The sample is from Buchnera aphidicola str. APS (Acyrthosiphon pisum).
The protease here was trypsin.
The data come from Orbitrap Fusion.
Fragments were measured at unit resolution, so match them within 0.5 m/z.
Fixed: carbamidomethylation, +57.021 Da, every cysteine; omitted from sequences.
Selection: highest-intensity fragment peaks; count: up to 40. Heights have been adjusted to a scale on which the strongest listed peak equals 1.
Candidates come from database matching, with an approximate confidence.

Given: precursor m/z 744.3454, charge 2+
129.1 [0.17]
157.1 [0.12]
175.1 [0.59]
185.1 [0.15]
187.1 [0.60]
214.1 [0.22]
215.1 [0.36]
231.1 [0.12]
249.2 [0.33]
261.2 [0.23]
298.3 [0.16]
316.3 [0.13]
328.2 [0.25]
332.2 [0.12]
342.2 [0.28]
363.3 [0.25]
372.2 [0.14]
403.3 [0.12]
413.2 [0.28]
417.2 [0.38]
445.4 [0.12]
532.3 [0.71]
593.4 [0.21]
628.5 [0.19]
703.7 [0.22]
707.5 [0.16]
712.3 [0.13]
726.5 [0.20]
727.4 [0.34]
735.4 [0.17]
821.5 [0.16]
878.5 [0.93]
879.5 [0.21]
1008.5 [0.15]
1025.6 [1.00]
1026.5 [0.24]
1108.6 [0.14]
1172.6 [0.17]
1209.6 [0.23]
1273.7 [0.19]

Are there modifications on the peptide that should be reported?
Yes, the peptide is modified: oxidation on M4.

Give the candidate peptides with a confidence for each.
* TLTM(ox)FGNNTESTR 99%

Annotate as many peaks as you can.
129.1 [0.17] [?]
157.1 [0.12] [?]
175.1 [0.59] [y1]
185.1 [0.15] [?]
187.1 [0.60] [a2]
214.1 [0.22] [?]
215.1 [0.36] [b2]
231.1 [0.12] [?]
249.2 [0.33] [?]
261.2 [0.23] [?]
298.3 [0.16] [b3-H2O]
316.3 [0.13] [b3]
328.2 [0.25] [?]
332.2 [0.12] [?]
342.2 [0.28] [?]
363.3 [0.25] [y3]
372.2 [0.14] [?]
403.3 [0.12] [?]
413.2 [0.28] [?]
417.2 [0.38] [?]
445.4 [0.12] [b4-H2O]
532.3 [0.71] [?]
593.4 [0.21] [y5]
628.5 [0.19] [y11-H2O++]
703.7 [0.22] [?]
707.5 [0.16] [y6]
712.3 [0.13] [?]
726.5 [0.20] [?]
727.4 [0.34] [?]
735.4 [0.17] [p-H2O++]
821.5 [0.16] [y7]
878.5 [0.93] [y8]
879.5 [0.21] [y8 13C]
1008.5 [0.15] [y9-NH3]
1025.6 [1.00] [y9]
1026.5 [0.24] [y9 13C]
1108.6 [0.14] [b10-NH3]
1172.6 [0.17] [y10]
1209.6 [0.23] [?]
1273.7 [0.19] [y11]

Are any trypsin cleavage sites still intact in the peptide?
Zero.

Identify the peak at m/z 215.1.
Peak m/z 215.1 -> b2: the first 2 residues (TL), charge 1+.

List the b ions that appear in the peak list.
b2 and b3.